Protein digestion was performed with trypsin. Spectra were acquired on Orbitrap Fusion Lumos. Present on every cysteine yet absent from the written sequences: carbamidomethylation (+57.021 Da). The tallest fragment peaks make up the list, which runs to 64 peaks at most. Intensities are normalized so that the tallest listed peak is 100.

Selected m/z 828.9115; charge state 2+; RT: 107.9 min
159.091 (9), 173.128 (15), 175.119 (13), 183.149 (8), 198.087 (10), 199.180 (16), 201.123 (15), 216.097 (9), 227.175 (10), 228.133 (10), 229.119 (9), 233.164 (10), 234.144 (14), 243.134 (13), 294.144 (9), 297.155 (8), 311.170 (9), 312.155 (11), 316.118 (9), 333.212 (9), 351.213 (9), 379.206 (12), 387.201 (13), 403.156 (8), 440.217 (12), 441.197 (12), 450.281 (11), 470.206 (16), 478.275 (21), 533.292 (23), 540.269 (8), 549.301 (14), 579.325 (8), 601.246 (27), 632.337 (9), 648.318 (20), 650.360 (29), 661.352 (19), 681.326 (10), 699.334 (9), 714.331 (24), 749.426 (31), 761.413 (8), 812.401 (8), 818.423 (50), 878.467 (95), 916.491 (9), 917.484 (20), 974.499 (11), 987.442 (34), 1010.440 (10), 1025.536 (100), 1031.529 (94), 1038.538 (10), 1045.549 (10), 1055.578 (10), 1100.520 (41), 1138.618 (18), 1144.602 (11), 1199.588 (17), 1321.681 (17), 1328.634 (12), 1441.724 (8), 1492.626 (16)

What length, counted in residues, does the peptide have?
Residues: 13.

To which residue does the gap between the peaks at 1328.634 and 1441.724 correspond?
Spacing 113.090 -> leucine or isoleucine (L/I), residue mass 113.084.

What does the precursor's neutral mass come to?
It comes to 1655.808 Da, via (m/z − 1.00728) × 2.

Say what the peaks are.
470.21 = y3, 601.25 = y4, 714.33 = y5, 987.44 = y7, 1100.52 = y8, 1199.59 = y9, 1328.63 = y10, 1441.72 = y11, 216.10 = b2, 198.09 = b2-H2O, 311.17 = b3-H2O, 312.16 = b3-NH3, 440.22 = b4-H2O, 441.20 = b4-NH3, 540.27 = b5-NH3, 812.40 = b7-H2O

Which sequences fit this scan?
QSIEVICLLMCYK (firm)
Likely interfering peptide: LGAHVTAVEFLNSIGGVGIDAEVSK (3+), giving 234.14 = y2, 333.21 = y3, 379.21 = b4, 478.28 = b5, 533.29 = y5, 579.33 = b6, 648.32 = y6, 650.36 = b7, 749.43 = b8, 818.42 = y8, 878.47 = b9, 1025.54 = b10, 1031.53 = y11, 1138.62 = b11